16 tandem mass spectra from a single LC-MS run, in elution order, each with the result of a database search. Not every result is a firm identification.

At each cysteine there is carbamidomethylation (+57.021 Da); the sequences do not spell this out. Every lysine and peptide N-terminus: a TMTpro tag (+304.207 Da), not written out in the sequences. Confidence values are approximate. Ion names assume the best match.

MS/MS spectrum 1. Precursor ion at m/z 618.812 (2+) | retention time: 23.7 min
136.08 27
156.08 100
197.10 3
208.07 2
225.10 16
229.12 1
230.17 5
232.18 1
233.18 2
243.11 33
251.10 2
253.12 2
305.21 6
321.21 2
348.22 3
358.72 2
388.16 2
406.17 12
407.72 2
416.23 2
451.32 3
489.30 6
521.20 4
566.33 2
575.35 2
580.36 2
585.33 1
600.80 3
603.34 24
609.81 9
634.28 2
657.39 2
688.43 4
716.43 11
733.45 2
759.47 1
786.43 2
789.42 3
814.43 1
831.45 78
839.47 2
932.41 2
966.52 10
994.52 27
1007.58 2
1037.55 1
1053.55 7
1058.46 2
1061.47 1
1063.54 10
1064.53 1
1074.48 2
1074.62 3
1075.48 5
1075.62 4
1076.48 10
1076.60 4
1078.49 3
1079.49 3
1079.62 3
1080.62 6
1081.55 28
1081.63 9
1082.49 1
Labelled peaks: 156.08 [y1], 831.45 [b5], 243.11 [y2], 1081.55 [b7], 994.52 [b6], 136.08 [immonium Y], 603.34 [b3], 225.10 [y2-18], 406.17 [y3], 716.43 [b4], 966.52 [a6], 1063.54 [b7-18], 609.81 [prec-18^2], 1053.55 [a7], 305.21 [whole tag], 489.30 [b2], 521.20 [y4], 688.43 [a4], 388.16 [y3-18], 251.10 [int YS], 575.35 [a3], 634.28 [y5], 1064.53 [b7-17], 585.33 [b3-18], 229.12 [int LD], 814.43 [b5-17]
Potential peptides:
- PSNLDYSH	99%

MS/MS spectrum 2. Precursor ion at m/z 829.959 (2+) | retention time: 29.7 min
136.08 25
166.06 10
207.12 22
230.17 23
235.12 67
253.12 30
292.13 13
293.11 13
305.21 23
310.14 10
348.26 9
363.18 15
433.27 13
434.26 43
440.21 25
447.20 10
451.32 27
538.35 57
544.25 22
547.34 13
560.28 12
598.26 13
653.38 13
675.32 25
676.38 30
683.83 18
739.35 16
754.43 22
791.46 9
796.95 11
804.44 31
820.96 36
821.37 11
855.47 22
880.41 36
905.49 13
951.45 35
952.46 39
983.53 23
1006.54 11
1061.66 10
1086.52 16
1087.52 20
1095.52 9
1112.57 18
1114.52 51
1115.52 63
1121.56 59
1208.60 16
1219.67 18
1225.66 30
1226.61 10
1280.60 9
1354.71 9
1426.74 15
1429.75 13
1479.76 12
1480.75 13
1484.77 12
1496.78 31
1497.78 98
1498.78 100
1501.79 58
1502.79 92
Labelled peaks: 1121.56 [b7], 538.35 [y2], 434.26 [b1], 820.96 [prec-18^2], 804.44 [b4], 1225.66 [y8], 676.38 [b3], 451.32 [y1], 983.53 [y6], 305.21 [whole tag], 855.47 [y5], 754.43 [y4], 1112.57 [y7], 1208.60 [b8], 547.34 [b2], 905.49 [b5], 653.38 [y3], 1006.54 [b6]
Potential peptides:
- ELEQTTDSK	99%

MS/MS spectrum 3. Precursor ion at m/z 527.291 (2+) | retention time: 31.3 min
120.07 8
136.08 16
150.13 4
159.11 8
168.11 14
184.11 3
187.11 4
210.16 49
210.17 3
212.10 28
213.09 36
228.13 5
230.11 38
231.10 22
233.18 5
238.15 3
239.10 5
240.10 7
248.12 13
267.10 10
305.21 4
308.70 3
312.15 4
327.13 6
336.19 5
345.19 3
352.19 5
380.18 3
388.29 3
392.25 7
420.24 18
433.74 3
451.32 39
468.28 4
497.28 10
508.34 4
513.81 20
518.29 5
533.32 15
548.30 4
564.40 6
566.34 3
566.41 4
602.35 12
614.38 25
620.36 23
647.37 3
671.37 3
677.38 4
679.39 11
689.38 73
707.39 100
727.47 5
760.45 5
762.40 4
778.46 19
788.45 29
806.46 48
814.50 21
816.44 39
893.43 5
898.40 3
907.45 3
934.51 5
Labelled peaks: 707.39 [b4], 689.38 [b4-18], 806.46 [b5], 230.11 [y2-18], 788.45 [b5-18], 620.36 [b3], 231.10 [y2-17], 778.46 [a5], 420.24 [b1], 533.32 [b2], 248.12 [y2], 602.35 [b3-18], 679.39 [a4], 120.07 [y1], 159.11 [int SV-28], 392.25 [a1], 228.13 [int VQ], 518.29 [prec-18^2], 934.51 [b6], 187.11 [int SV], 305.21 [whole tag]
Potential peptides:
- DLSSVQT	99%

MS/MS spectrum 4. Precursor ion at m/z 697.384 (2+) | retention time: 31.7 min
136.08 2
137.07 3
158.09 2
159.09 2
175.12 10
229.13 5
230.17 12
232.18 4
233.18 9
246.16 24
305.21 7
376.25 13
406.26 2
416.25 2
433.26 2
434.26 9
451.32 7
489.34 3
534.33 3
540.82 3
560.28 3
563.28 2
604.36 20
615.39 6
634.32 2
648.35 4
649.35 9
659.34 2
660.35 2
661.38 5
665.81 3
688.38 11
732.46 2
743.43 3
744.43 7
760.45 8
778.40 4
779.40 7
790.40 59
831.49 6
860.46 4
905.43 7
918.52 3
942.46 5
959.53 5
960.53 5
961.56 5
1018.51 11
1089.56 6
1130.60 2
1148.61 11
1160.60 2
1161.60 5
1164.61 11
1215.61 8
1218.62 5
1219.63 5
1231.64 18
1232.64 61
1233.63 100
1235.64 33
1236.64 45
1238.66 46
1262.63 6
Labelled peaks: 790.40 [y8], 246.16 [y2], 604.36 [b3], 376.25 [b1], 1018.51 [y10], 1148.61 [b9], 688.38 [prec-18^2], 175.12 [y1], 760.45 [b5], 905.43 [y9], 305.21 [whole tag], 831.49 [b6], 229.13 [y2-17], 661.38 [b4], 489.34 [b2], 918.52 [b7], 732.46 [a5], 563.28 [y5], 158.09 [y1-17], 1130.60 [b9-18], 634.32 [y6]
Potential peptides:
- ALDGVASTEAR	99%

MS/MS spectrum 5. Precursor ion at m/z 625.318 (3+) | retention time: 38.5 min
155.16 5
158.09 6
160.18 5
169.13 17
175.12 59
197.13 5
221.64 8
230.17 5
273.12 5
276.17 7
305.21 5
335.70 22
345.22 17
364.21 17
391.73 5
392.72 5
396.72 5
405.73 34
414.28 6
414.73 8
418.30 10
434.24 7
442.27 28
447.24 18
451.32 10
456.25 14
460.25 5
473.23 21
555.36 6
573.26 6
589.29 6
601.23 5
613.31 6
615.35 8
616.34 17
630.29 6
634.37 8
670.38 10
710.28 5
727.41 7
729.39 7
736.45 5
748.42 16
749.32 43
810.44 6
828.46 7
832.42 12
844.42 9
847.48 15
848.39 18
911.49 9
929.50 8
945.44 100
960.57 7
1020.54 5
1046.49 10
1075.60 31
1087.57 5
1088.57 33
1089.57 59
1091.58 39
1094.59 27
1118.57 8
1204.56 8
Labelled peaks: 945.44 [y8], 175.12 [y1], 749.32 [y6], 405.73 [b5-18^2], 442.27 [b1], 335.70 [b3^2], 473.23 [y8^2], 848.39 [y7], 345.22 [y3], 169.13 [int PV-28], 364.21 [b4^2], 456.25 [b6-18^2], 1046.49 [y9], 670.38 [b3], 911.49 [b6-18], 929.50 [b6], 221.64 [b1^2], 414.73 [b5^2], 1204.56 [y11], 828.46 [b5], 727.41 [b4], 158.09 [y1-17], 589.29 [y5], 555.36 [b2], 414.28 [a1], 810.44 [b5-18], 197.13 [int PV], 460.25 [y4], 305.21 [whole tag], 601.23 [int PVCED]
Potential peptides:
- HLDGTTPVCEDIGR	99%

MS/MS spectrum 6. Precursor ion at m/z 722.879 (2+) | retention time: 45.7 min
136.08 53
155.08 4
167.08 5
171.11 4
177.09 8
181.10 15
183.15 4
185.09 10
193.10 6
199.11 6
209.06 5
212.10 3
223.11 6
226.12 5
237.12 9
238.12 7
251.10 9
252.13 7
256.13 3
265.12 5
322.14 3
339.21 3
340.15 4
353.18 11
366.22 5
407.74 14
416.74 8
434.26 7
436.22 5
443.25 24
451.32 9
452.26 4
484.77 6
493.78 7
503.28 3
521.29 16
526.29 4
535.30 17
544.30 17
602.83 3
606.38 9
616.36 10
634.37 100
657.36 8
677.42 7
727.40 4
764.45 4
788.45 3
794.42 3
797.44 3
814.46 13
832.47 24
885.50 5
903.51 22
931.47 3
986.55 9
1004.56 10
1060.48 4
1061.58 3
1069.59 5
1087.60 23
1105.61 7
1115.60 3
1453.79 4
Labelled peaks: 634.37 [b3], 136.08 [immonium Y], 832.47 [b5], 1087.60 [b8-18], 903.51 [b6], 521.29 [b2], 181.10 [int PT-18], 814.46 [b5-18], 616.36 [b3-18], 1004.56 [b7], 986.55 [b7-18], 606.38 [a3], 251.10 [int YS], 237.12 [int TY-28], 177.09 [y2], 434.26 [b1], 1105.61 [b8], 199.11 [int PT], 223.11 [int YS-28], 265.12 [int TY], 885.50 [b6-18], 171.11 [int PT-28], 340.15 [y3], 322.14 [y3-18], 503.28 [b2-18]
Potential peptides:
- ESLPTATTYSA	99%

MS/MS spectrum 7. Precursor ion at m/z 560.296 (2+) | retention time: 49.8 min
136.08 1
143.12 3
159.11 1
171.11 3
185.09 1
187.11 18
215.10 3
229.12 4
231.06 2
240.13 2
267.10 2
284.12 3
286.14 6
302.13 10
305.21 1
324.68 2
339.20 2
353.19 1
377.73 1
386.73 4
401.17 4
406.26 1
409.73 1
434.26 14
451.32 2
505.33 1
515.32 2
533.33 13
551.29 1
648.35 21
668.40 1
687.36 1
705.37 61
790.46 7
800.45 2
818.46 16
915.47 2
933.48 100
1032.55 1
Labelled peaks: 933.48 [b6], 705.37 [b4], 187.11 [y2], 818.46 [b5], 434.26 [b1], 302.13 [y3], 790.46 [a5], 229.12 [int LD], 215.10 [int DV], 284.12 [y3-18], 915.47 [b6-18], 800.45 [b5-18], 551.29 [prec-18^2], 687.36 [b4-18], 305.21 [whole tag], 406.26 [a1]
Potential peptides:
- EGDVLDPA	98%

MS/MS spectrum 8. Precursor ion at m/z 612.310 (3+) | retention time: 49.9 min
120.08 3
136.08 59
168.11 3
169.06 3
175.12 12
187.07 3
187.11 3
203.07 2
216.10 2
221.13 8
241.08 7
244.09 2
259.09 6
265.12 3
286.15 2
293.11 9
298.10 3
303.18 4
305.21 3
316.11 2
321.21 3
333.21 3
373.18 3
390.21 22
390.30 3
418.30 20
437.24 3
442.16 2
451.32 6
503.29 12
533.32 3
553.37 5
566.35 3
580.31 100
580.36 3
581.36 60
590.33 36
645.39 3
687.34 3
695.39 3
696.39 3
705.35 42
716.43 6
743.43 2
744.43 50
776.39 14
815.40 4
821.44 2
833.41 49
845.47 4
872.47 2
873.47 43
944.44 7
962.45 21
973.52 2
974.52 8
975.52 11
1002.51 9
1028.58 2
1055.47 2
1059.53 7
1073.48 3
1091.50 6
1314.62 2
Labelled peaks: 581.36 [b2], 136.08 [immonium Y], 744.43 [b3], 833.41 [y8], 873.47 [b4], 705.35 [y6], 590.33 [y5], 390.21 [y3], 962.45 [y9], 418.30 [b1], 776.39 [y7], 503.29 [y4], 175.12 [y1], 1002.51 [b5], 293.11 [int YE], 974.52 [a5], 241.08 [int EE-18], 1059.53 [b6], 944.44 [y9-18], 716.43 [a3], 1091.50 [y10], 259.09 [int EE], 553.37 [a2], 303.18 [y2], 845.47 [a4], 815.40 [y8-18], 373.18 [y3-17], 687.34 [y6-18], 1073.48 [y10-18], 298.10 [int EEG-18], 187.07 [int EG], 265.12 [int YE-28], 390.30 [a1], 305.21 [whole tag], 169.06 [int EG-18], 1314.62 [b9-18], 203.07 [int DS], 244.09 [int GAD], 216.10 [int SQ], 316.11 [int EEG], 286.15 [y2-17]
Potential peptides:
- LYYEEGADSLSQR	99%

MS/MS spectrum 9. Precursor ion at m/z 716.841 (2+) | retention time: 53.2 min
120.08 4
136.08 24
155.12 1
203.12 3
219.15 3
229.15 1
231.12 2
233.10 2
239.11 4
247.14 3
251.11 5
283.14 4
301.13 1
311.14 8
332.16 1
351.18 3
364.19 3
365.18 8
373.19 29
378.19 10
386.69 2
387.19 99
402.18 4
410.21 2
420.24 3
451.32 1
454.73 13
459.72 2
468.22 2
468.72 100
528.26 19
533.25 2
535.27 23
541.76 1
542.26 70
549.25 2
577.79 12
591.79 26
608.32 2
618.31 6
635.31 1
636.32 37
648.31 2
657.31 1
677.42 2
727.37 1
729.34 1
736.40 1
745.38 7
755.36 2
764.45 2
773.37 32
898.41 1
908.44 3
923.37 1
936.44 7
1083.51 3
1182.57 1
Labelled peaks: 468.72 [b5^2], 387.19 [b4^2], 542.26 [b6^2], 636.32 [b3], 773.37 [b4], 591.79 [b7^2], 136.08 [immonium Y], 535.27 [b2], 378.19 [b4-18^2], 311.14 [int YF], 936.44 [b5], 745.38 [a4], 618.31 [b3-18], 251.11 [y2], 283.14 [int YF-28], 120.08 [immonium F], 402.18 [int THY], 239.11 [int TH], 219.15 [int FV-28], 247.14 [int FV], 908.44 [a5], 420.24 [b1], 1083.51 [b6], 203.12 [int VM-28], 549.25 [int THYF], 410.21 [int YFV], 608.32 [a3], 755.36 [b4-18], 233.10 [y2-18], 533.25 [b6-18^2], 648.31 [b8-18^2], 459.72 [b5-18^2], 231.12 [int VM], 301.13 [int HY], 657.31 [b8^2], 332.16 [y3-18], 898.41 [y7], 1182.57 [b7]
Potential peptides:
- DDTHYFVMT	99%

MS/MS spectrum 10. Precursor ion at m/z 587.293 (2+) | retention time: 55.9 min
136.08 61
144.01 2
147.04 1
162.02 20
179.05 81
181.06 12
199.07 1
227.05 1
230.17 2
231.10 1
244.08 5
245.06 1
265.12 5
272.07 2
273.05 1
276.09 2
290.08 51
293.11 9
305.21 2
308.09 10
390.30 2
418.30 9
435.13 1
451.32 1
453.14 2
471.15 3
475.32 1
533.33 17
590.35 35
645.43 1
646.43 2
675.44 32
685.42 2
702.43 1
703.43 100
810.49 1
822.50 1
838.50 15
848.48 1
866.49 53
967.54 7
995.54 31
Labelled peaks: 703.43 [b4], 179.05 [y1], 136.08 [immonium Y], 866.49 [b5], 290.08 [y2-18], 590.35 [b3], 675.44 [a4], 995.54 [b6], 533.33 [b2], 838.50 [a5], 308.09 [y2], 418.30 [b1], 293.11 [int YE], 967.54 [a6], 265.12 [int YE-28], 471.15 [y3], 453.14 [y3-18], 390.30 [a1], 305.21 [whole tag], 685.42 [b4-18], 848.48 [b5-18]
Potential peptides:
- LDGLYEC	99%

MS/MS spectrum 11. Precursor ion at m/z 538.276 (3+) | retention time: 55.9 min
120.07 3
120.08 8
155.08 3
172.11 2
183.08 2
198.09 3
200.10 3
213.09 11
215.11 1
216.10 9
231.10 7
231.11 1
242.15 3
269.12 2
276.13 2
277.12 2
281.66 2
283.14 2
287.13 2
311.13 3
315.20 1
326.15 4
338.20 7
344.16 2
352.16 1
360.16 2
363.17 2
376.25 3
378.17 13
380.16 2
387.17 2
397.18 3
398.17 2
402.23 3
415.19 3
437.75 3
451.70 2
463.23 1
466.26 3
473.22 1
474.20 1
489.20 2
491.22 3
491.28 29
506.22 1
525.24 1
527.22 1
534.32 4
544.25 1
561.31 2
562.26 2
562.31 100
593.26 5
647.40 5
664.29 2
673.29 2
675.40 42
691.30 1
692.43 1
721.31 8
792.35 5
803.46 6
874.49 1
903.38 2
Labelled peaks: 562.31 [b3], 675.40 [b4], 491.28 [b2], 378.17 [y3-18], 216.10 [int SQ], 120.08 [immonium F], 721.31 [y7-18], 231.10 [y2-18], 803.46 [b5], 647.40 [a4], 792.35 [y8-18], 593.26 [y5-18], 534.32 [a3], 200.10 [int QA], 242.15 [int LQ], 198.09 [int SQ-18], 376.25 [b1], 120.07 [y1], 277.12 [int FE], 287.13 [int ASQ], 363.17 [int SQF], 664.29 [y6-18], 276.13 [int QF], 172.11 [int QA-28], 269.12 [int ASQ-18], 344.16 [int GASQ], 506.22 [y4-18], 874.49 [b6]
Potential peptides:
- ADALQAGASQFET	99%

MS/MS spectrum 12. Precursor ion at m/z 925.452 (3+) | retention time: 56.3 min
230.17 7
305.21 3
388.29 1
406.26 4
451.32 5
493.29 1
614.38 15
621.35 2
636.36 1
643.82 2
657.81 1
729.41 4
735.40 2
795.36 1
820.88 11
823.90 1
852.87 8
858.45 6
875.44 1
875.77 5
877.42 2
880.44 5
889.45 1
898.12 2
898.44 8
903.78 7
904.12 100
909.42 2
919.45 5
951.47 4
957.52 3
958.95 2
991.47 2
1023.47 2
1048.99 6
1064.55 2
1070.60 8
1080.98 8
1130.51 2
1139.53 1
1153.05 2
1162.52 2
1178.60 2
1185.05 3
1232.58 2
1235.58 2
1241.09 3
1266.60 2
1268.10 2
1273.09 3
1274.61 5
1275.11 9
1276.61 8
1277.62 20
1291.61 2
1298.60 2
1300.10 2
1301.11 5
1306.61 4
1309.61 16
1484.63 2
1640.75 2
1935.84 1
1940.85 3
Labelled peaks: 904.12 [prec-64^3], 614.38 [y2], 1070.60 [y6], 858.45 [y4], 451.32 [y1], 919.45 [prec-18^3], 406.26 [b1], 729.41 [y3], 951.47 [b6], 957.52 [y5], 1185.05 [y17^2], 305.21 [whole tag], 1153.05 [y17-64^2], 1064.55 [b7], 735.40 [b4], 1640.75 [b12-64], 1178.60 [b8], 621.35 [b3], 493.29 [b2]
Potential peptides:
- TSQNSELNNM[+15.9949]QDLVEDYK and a sodium ion in place of a proton (+21.982 Da), position not fixed by the fragments	90%

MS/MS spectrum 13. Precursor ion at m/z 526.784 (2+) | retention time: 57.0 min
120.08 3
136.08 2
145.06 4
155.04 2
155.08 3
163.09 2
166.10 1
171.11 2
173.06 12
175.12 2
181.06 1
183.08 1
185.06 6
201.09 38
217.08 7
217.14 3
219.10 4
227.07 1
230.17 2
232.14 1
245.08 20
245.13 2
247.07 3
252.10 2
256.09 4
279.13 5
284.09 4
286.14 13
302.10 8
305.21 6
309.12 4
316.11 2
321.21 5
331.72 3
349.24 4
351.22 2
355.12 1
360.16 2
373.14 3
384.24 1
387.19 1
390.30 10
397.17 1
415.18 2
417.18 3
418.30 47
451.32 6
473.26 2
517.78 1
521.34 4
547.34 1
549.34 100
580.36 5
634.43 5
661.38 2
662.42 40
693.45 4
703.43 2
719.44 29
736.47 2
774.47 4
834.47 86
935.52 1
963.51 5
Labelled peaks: 549.34 [b2], 834.47 [b5], 418.30 [b1], 662.42 [b3], 201.09 [y2-18], 719.44 [b4], 245.08 [int DE], 286.14 [int LGD], 173.06 [int GD], 390.30 [a1], 302.10 [int GDE], 217.08 [int DE-28], 305.21 [whole tag], 634.43 [a3], 963.51 [b6], 219.10 [y2], 145.06 [int GD-28], 284.09 [int GDE-18], 521.34 [a2], 373.14 [y4-18], 417.18 [int MLGD], 217.14 [int ML-28], 171.11 [int LG], 316.11 [y3-18], 245.13 [int ML], 415.18 [int LGDE], 517.78 [prec-18^2], 935.52 [a6], 227.07 [int DE-18]
Potential peptides:
- IMLGDEA	98%

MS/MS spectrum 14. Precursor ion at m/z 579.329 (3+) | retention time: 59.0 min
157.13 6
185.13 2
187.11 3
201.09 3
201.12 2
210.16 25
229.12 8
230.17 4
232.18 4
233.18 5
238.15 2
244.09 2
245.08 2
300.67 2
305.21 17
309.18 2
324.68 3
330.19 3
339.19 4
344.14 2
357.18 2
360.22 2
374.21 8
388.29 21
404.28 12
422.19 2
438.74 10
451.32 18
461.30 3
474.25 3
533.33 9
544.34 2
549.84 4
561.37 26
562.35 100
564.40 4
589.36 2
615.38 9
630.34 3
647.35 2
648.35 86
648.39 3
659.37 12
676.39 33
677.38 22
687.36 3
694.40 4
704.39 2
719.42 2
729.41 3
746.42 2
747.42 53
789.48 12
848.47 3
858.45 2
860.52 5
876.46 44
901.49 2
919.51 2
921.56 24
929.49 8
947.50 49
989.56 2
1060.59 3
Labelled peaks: 562.35 [y2-17], 648.35 [b3], 747.42 [b4], 947.50 [b6], 876.46 [b5], 676.39 [y3], 561.37 [y2-18], 451.32 [y1], 305.21 [whole tag], 404.28 [b1], 789.48 [y4], 659.37 [y3-17], 533.33 [b2], 229.12 [int VE], 929.49 [b6-18], 157.13 [int AL-28], 860.52 [y5], 848.47 [a5], 729.41 [b4-18], 330.19 [y3-17^2], 1060.59 [b7], 630.34 [b3-18], 201.09 [int EA], 185.13 [int AL], 719.42 [a4], 919.51 [a6], 858.45 [b5-18], 201.12 [int VE-28], 344.14 [int EDV], 245.08 [int ED], 989.56 [y6]
Potential peptides:
- VEDVEALD[-18.0106]QK	70%

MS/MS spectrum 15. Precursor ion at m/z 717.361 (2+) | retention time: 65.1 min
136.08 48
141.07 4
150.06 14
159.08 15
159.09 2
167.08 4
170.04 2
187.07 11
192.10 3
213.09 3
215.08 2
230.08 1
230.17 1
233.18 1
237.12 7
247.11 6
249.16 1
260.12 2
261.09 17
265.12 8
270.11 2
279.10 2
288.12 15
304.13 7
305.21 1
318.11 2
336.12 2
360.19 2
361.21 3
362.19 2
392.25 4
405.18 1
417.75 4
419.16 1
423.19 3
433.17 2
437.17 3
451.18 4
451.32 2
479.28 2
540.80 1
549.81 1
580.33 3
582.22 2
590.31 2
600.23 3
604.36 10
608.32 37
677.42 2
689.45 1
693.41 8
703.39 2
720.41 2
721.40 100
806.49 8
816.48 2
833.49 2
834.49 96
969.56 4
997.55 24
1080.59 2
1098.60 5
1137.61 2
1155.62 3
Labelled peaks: 721.40 [b4], 834.49 [b5], 136.08 [immonium Y], 608.32 [b3], 997.55 [b6], 261.09 [y2-18], 159.08 [int TG], 288.12 [int TGE], 150.06 [y1], 187.07 [int GE], 806.49 [a5], 265.12 [int YT], 693.41 [a4], 237.12 [int YT-28], 247.11 [int YT-18], 1098.60 [b7], 451.18 [int YTGE], 141.07 [int TG-18], 392.25 [b1], 969.56 [a6], 580.33 [a3], 1155.62 [b8], 437.17 [y4], 600.23 [y5], 1080.59 [b7-18], 479.28 [b2], 318.11 [y3-18], 279.10 [y2], 582.22 [y5-18], 590.31 [b3-18], 270.11 [int TGE-18], 816.48 [b5-18], 1137.61 [b8-18], 703.39 [b4-18], 336.12 [y3], 305.21 [whole tag], 419.16 [y4-18]
Potential peptides:
- SSELIYTGEM	99%

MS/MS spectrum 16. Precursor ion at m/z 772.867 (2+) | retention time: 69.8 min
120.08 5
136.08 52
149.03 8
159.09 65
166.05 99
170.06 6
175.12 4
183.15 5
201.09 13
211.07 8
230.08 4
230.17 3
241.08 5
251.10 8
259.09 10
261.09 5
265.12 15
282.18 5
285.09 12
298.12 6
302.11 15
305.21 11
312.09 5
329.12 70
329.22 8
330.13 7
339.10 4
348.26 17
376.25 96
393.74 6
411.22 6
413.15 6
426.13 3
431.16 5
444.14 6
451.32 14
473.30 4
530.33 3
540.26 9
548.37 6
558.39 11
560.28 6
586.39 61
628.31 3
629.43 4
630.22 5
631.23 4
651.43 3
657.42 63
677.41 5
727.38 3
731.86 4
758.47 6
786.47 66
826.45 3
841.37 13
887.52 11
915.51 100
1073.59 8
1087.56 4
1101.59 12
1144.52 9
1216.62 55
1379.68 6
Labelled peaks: 915.51 [b6], 166.05 [y1], 376.25 [b1], 329.12 [y2], 786.47 [b5], 159.09 [immonium W], 657.42 [b4], 586.39 [b3], 1216.62 [b8], 136.08 [immonium Y], 348.26 [a1], 265.12 [y2-64], 302.11 [int WD], 201.09 [int AE], 1101.59 [b7], 887.52 [a6], 305.21 [whole tag], 558.39 [a3], 259.09 [int EE], 540.26 [int PLAEE], 1073.59 [a7], 330.13 [int AEE], 411.22 [int PLAE], 444.14 [y3], 413.15 [int EWD-18], 1379.68 [b9], 758.47 [a5], 431.16 [int EWD], 241.08 [int EE-18], 630.22 [y4], 282.18 [int PLA], 629.43 [a4], 473.30 [b2], 426.13 [y3-18]
Potential peptides:
- APLAEEWDYM[+15.9949]	99%

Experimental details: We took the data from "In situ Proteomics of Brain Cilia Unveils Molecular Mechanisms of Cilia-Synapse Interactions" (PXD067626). The biological material was derived from Mus musculus. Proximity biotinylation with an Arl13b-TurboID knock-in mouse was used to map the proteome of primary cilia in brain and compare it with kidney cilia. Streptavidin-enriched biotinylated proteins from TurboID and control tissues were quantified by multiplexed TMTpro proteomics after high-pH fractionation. The sample: extract: streptavidin-enriched biotinylated proteins; fraction: fraction 3. The sample was digested using trypsin. Fragmentation was done with HCD.